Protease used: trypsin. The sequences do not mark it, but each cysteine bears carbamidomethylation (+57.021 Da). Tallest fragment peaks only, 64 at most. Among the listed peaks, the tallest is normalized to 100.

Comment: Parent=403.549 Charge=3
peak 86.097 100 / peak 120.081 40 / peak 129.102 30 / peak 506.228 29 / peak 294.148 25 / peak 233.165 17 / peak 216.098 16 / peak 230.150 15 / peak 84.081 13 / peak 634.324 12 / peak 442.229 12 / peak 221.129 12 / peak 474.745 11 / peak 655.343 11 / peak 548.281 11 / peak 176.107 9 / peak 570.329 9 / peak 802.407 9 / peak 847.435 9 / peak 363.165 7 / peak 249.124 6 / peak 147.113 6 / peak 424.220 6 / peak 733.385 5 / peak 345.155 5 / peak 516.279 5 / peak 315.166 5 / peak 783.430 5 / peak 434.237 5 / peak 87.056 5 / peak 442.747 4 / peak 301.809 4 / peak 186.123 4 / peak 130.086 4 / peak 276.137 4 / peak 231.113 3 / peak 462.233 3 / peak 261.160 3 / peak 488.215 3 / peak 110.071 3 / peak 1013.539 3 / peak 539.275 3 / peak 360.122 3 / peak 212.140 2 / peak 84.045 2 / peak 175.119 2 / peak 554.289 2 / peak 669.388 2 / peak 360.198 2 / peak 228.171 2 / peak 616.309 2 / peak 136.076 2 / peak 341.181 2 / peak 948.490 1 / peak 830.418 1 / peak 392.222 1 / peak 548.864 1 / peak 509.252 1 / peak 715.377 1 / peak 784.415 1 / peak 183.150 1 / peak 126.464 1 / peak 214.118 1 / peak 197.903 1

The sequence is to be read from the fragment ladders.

A precursor at m/z 403.549 with charge 3+ means a neutral mass of 1207.625 Da.

y fragments, read from the C-terminus, starting with one water and one proton (19.018):
y1 147.113: +128.095 = K
y2 294.148: +147.035 = M(+15.99)
y4 506.228: +212.080 = a mass that would fit D + P
y5 634.324: +128.096 = K
y6 733.385: +99.061 = V
y7 847.435: +114.050 = N
y8 948.490: +101.055 = T
MH+ exceeds the last y ion by 260.14, corresponding to a mass that would fit F + L/I

Sequence with mass gaps: (260.14 Da)TNVK(212.080 Da)M[Oxidation]K.

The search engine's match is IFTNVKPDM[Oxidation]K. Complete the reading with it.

260.14 Da is IF, whose residues add up to 260.152.
212.080 Da is PD, whose residues add up to 212.080.
Its calculated mass is 1207.627 Da, and the precursor gives 1207.625.

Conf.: secure, 99%
Assignments:
147.113  y1 +K
294.148  y2 +M[Oxidation]
506.228  y4 +PD
634.324  y5 +K
733.385  y6 +V
847.435  y7 +N
424.220  y7^2+
948.490  y8 +T
474.745  y8^2+
548.281  y9^2+ +F
261.160  b2 +IF
129.102  y1-H2O
130.086  y1-NH3
230.150  y2-CH4SO
276.137  y2-H2O
442.229  y4-CH4SO
488.215  y4-H2O
616.309  y5-H2O
715.377  y6-H2O
442.747  y8-CH4SO^2+
516.279  y9-CH4SO^2+
539.275  y9-H2O^2+
392.222  b7-NH3^2+
233.165  a2
186.123  int. NV-CO
214.118  int. NV
216.098  int. TN
221.129  int. FT-CO
228.171  int. VK
231.113  int. FT-H2O
249.124  int. FT
315.166  int. TNV
341.181  int. KPD
345.155  int. FTN-H2O
360.122  int. PDM[Oxidation]
363.165  int. FTN
462.233  int. FTNV
84.081  imm K-NH3
86.097  imm L/I
87.056  imm N
120.081  imm F